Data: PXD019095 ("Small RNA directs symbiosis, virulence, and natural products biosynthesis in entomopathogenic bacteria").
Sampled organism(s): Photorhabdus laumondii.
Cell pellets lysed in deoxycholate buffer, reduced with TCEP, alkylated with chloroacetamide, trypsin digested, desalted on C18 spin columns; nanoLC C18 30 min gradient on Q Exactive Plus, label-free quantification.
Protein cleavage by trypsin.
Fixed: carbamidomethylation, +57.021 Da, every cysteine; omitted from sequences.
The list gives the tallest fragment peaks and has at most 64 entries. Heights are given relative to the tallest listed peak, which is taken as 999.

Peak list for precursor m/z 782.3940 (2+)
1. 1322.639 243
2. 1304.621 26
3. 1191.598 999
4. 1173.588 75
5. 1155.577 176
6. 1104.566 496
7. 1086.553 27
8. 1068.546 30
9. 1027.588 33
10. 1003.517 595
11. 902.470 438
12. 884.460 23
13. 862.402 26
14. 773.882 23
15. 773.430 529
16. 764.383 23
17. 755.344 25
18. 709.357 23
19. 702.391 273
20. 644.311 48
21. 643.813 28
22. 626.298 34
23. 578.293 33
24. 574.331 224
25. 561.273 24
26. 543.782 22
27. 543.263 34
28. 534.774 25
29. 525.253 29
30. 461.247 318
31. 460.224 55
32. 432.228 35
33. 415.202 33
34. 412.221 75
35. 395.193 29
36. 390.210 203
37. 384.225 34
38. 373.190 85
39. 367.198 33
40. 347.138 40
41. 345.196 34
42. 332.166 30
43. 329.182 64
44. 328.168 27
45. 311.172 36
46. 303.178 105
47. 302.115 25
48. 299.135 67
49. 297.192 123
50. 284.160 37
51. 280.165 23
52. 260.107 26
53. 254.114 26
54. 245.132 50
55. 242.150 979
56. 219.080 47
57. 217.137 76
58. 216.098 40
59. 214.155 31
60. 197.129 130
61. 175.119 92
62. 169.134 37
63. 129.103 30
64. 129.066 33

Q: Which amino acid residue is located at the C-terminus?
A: Residue: arginine (R).

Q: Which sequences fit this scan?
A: GALMSTTEAQIASGAR
Conf.: 99%

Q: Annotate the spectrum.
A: b2+ at 129.066; y1+ at 175.119; a3+ at 214.155; internal-ASG at 216.098; internal-LM-CO at 217.137; internal-MS at 219.080; b3+ at 242.150; internal-LM at 245.132; y3+ at 303.178; internal-IASG at 329.182; internal-LMS at 332.166; a4+ at 345.196; b4+ at 373.190; internal-AQIA at 384.225; y4+ at 390.210; a5+ at 432.228; b5+ at 460.224; y5+ at 461.247; b6-H2O+ at 543.263; y11-H2O++ at 543.782; b6+ at 561.273; y6+ at 574.331; b7-H2O+ at 644.311; y7+ at 702.391; y14-H2O++ at 709.357; y8+ at 773.430; precursor-NH3++ at 773.882; b9+ at 862.402; y9-H2O+ at 884.460; y9+ at 902.470; y10+ at 1003.517; y11+ at 1104.566; y12-H2O+ at 1173.588; y12+ at 1191.598; y13-H2O+ at 1304.621; y13+ at 1322.639

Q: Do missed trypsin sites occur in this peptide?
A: None present.

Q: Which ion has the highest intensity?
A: Ion: y12+. m/z: 1191.598. Corresponds to the last 12 residues (STTEAQIASGAR), charge 1+.

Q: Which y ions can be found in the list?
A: y1, y3, y4, y5, y6, y7, y8, y9, y10, y11, y12 and y13.